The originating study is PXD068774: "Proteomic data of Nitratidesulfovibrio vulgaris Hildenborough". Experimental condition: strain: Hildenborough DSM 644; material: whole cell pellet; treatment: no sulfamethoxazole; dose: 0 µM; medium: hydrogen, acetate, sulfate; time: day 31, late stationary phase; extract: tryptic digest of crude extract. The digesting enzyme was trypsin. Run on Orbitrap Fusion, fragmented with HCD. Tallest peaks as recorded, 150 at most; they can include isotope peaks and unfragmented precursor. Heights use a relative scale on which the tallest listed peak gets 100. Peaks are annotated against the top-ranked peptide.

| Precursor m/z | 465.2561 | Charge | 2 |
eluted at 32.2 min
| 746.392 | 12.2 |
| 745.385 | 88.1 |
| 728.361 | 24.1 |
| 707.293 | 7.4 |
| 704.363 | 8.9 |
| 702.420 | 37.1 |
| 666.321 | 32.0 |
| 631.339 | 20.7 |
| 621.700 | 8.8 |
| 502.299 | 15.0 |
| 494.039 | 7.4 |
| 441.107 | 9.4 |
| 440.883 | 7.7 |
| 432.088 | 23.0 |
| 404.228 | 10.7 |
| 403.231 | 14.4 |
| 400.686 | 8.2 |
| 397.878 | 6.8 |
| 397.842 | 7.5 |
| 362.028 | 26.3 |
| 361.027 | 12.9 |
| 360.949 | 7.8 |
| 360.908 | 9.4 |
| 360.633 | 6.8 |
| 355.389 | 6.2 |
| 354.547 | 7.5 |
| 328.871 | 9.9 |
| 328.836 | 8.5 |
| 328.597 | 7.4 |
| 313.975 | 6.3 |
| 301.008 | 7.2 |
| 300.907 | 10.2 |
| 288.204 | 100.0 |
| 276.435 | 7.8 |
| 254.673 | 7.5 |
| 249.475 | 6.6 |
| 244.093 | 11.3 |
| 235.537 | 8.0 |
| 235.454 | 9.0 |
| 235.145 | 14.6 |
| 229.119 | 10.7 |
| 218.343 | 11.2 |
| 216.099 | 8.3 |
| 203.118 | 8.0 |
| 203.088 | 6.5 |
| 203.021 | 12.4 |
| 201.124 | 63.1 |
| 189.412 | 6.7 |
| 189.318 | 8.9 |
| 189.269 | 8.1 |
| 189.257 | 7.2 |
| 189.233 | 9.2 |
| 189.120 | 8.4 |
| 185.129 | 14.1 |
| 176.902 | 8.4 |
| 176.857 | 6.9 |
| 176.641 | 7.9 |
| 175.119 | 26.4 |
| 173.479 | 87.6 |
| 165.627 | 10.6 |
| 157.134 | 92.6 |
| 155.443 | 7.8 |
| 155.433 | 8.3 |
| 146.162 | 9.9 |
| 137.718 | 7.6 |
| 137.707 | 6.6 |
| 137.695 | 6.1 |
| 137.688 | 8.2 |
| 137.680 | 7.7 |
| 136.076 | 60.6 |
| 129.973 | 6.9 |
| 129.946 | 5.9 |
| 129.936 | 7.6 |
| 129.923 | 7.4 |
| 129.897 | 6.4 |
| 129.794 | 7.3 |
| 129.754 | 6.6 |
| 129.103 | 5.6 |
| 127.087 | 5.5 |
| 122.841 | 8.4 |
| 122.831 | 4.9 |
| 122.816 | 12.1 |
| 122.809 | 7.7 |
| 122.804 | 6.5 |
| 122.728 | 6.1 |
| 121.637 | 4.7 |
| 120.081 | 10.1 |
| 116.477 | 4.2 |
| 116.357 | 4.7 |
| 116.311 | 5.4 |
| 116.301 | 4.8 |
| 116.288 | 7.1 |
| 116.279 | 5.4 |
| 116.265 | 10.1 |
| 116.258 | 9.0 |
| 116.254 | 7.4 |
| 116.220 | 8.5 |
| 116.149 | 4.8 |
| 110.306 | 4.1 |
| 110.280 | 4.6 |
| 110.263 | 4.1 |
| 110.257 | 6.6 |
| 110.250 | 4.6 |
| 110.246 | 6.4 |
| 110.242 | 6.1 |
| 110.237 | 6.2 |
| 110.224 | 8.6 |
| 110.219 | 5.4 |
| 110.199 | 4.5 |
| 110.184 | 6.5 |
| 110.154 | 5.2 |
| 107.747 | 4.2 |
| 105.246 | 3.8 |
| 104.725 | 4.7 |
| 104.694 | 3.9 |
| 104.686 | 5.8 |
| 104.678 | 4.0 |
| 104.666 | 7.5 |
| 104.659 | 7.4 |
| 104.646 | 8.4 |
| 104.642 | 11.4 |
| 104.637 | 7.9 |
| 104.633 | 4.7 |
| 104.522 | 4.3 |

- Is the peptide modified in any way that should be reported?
  No, nothing to report.

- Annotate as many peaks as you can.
  175.119 → y1 +R
288.204 → y2 +L
403.231 → y3 +D
502.299 → y4 +V
631.339 → y5 +E
745.385 → y6 +N
185.129 → b2 +AL
728.361 → y6-NH3
157.134 → a2
746.392 → y6 13C

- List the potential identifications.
  ALNEVDLR
Probability correct: 99%

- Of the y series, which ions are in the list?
  y1, y2, y3, y4, y5 and y6.